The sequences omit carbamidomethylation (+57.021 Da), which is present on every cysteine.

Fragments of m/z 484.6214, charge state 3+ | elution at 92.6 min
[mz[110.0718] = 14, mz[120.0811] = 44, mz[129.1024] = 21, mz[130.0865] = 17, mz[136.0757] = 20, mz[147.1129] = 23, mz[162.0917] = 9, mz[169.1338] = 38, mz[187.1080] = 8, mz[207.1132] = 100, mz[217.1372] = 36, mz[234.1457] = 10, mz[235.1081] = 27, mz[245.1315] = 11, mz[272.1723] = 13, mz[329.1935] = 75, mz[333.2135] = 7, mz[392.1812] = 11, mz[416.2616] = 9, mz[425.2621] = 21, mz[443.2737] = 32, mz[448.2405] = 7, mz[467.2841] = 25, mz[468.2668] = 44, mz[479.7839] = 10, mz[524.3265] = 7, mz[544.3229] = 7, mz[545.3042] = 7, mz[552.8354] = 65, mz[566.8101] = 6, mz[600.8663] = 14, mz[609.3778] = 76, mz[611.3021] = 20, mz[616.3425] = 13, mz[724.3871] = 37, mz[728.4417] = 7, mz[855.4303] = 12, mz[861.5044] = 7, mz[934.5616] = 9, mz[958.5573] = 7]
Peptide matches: {"SFLGIHRLNGPLK": "probable"}
Calculated monoisotopic mass: 1450.8409 Da
Species: Homo sapiens
Observed mass: 1450.842 Da
Stretches of unproven order: S1-F2, H6-L12
Fragment assignments: 147.1129 is y1, 934.5616 is y8, 524.3265 is y9^2+, 552.8354 is y10^2+, 609.3778 is y11^2+, 235.1081 is b2, 129.1024 is y1-18, 130.0865 is y1-17, 544.3229 is y10-17^2+, 600.8663 is y11-17^2+, 207.1132 is a2, 110.0718 is H immonium, 120.0811 is F immonium

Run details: The sample material stems from Homo sapiens. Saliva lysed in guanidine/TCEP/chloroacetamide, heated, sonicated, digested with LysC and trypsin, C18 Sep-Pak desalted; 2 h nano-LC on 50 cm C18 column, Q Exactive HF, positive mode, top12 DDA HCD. The sample: material: stimulated saliva; extract: LysC and trypsin digest; method: nano-LC C18 reversed phase, Q Exactive HF, top12 DDA HCD. enzyme=trypsin. The method of fragmentation was HCD.